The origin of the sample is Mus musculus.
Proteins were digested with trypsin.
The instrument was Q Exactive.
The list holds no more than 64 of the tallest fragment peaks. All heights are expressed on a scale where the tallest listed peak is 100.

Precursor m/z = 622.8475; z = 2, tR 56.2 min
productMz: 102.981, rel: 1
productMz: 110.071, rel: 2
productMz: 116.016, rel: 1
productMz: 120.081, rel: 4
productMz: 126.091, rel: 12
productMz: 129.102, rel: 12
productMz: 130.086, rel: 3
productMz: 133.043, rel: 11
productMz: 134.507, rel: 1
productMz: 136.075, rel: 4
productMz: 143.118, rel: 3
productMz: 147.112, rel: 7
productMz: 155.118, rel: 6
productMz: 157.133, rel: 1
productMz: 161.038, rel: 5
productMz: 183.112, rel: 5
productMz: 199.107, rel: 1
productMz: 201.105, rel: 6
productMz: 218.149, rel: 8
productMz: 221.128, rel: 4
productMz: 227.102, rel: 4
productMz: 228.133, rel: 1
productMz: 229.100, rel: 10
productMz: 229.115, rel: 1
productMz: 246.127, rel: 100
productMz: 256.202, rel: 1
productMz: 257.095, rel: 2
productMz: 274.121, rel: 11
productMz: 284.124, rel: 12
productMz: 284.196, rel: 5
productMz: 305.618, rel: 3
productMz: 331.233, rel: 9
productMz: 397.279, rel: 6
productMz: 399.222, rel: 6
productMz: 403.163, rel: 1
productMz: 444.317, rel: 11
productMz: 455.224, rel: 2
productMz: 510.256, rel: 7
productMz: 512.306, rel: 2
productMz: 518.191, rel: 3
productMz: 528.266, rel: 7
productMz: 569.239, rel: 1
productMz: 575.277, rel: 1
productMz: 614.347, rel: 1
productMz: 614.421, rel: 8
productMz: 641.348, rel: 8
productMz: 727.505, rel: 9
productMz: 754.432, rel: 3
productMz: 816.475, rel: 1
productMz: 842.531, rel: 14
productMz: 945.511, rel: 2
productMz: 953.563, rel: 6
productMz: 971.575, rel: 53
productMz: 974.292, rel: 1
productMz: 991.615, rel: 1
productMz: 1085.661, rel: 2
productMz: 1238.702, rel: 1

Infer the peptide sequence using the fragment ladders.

The precursor ion (m/z 622.8475, charge 2+) has a neutral mass of 1243.680 Da.

Reading from the C-terminal end, the y series starts at water plus a proton (19.018):
y1 147.112: +128.094 = K
y2 218.149: +71.037 = A
y3 331.233: +113.084 = L/I
y4 444.317: +113.084 = L/I
y ion 614.421: +170.104 = maybe A + V, or G + L/I; order not shown
y ion 727.505: +113.084 = L/I
y ion 842.531: +115.026 = D
y ion 971.575: +129.044 = E
Whole peptide (MH+) minus the last y ion: 273.11 = maybe C(+57.02) + L/I, or S + W; order not shown

b ions in order from the N-terminus, measured from a proton (1.007):
b2 274.121: +273.114 = maybe C(+57.02) + L/I, or S + W; order not shown
b3 403.163: +129.042 = E
b4 518.191: +115.028 = D

Partial sequence: [273.114 Da]EDL[170.104 Da]LLAK. Each L may be isoleucine.

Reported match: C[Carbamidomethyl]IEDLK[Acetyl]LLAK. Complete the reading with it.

273.114 Da is C[Carbamidomethyl]I, whose residues add up to 273.115.
170.104 Da is K[Acetyl], whose residues add up to 170.106.
The peptide's calculated mass is 1243.685 Da.

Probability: 99%
Assignments: 147.112 -> y1, 218.149 -> y2, 331.233 -> y3, 444.317 -> y4, 614.421 -> y5, 727.505 -> y6, 842.531 -> y7, 971.575 -> y8, 274.121 -> b2, 403.163 -> b3, 518.191 -> b4, 129.102 -> y1-H2O, 130.086 -> y1-NH3, 953.563 -> y8-H2O, 133.043 -> a1, 246.127 -> a2, 229.115 -> int DL, 256.202 -> int LK[Acetyl]-CO, 284.196 -> int LK[Acetyl], 397.279 -> int LK[Acetyl]L, 399.222 -> int DLK[Acetyl], 512.306 -> int DLK[Acetyl]L, 528.266 -> int EDLK[Acetyl], 126.091 -> K(ac)-NH3 immonium, 143.118 -> K(ac) immonium